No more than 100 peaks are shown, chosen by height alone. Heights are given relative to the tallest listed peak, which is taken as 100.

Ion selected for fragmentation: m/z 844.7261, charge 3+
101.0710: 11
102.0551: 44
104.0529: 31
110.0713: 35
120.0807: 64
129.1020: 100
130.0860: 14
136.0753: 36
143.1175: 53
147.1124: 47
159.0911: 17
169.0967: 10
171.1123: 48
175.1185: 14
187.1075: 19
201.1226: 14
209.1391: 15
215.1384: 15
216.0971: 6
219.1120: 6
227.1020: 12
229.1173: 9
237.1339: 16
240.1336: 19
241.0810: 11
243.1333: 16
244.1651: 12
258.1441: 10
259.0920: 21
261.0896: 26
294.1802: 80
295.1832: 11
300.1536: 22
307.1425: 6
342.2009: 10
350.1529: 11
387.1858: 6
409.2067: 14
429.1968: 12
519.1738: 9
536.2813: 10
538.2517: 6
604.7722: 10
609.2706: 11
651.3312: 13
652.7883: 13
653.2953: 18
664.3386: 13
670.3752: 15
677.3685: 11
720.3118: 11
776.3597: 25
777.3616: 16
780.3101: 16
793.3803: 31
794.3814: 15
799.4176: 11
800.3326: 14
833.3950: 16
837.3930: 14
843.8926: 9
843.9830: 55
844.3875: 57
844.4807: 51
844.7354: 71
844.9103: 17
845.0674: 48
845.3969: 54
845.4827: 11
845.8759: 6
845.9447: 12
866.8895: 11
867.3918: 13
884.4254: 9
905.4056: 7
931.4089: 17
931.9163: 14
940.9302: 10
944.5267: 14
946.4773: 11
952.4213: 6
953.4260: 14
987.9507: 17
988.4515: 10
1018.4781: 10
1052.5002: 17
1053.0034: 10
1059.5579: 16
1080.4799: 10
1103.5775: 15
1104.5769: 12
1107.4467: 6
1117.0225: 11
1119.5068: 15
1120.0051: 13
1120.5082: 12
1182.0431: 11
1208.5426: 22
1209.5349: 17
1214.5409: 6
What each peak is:
147.1124  y1
294.1802  y2
409.2067  y3
538.2517  y4
651.3312  y5
837.3930  y7
952.4213  y8
1080.4799  y9
609.2706  y10^2
652.7883  y11^2
866.8895  y14^2
931.4089  y15^2
987.9507  y16^2
171.1123  b2
300.1536  b3
429.1968  b4
670.3752  b6
799.4176  b7
940.9302  b16^2
1119.5068  b19^2
129.1020  y1-H2O
130.0860  y1-NH3
143.1175  a2
387.1858  int(EEK)
101.0710  Imm-Q
102.0551  Imm-E
110.0713  Imm-H
120.0807  Imm-F
159.0911  Imm-W
295.1832  y2 M+1
653.2953  y11^2 M+1
867.3918  y14^2 M+1
931.9163  y15^2 M+1
953.4260  y8 M+1
988.4515  y16^2 M+1
1120.0051  b19^2 M+1
1120.5082  b19^2 M+2
Candidate: AVEEKIEWLESHQDADIEDFK picked at isotope +1 (90%)
Mods: none
Formula: C112H167N27O40
Monoisotopic mass: 2530.1864 Da
Taxon: Homo sapiens
Observed mass: 2531.156 Da (M+1 peak)
Residues the ladder does not order: A1-V2, W8-E10, A15-D16

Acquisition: Organism of origin: Homo sapiens. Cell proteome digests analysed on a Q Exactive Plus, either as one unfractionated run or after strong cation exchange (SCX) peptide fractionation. Sample conditions: method: strong cation exchange fractionation; extract: strong cation exchange peptide fraction; fraction: SCX fraction 5. Proteins were digested with trypsin. Fragmented by HCD.